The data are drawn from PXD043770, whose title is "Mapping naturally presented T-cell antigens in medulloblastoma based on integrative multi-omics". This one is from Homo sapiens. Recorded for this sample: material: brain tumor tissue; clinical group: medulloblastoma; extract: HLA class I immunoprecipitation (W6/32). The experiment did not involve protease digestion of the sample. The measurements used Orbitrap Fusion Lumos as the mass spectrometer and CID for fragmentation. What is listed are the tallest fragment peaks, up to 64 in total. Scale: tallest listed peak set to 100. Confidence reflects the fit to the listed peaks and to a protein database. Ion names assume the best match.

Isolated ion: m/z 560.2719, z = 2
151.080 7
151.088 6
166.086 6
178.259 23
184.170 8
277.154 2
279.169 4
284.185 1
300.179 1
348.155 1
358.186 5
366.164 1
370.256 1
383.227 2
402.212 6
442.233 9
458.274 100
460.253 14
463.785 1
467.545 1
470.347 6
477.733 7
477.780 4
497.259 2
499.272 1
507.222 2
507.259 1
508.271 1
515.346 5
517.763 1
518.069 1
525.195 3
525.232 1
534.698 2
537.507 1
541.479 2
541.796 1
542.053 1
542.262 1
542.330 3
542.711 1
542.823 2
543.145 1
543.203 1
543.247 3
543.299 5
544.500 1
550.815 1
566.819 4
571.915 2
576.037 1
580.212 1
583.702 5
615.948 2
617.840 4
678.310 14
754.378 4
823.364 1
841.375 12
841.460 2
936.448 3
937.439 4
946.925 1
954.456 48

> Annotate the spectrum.
954.456 b8, 678.310 b6, 841.375 b7, 442.233 y3, 166.086 y1, 279.169 y2, 754.378 y6, 937.439 b8-NH3, 936.448 b8-H2O, 823.364 b7-H2O, 366.164 b3, 348.155 b3-H2O

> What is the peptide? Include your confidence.
TTYPNTYIF (99%)

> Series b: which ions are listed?
b3, b6, b7 and b8.

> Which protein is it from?
Short transient receptor potential channel 4-associated protein (TRPC4AP, Q8TEL6), residues 123 to 131.

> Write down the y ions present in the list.
y1, y2, y3 and y6.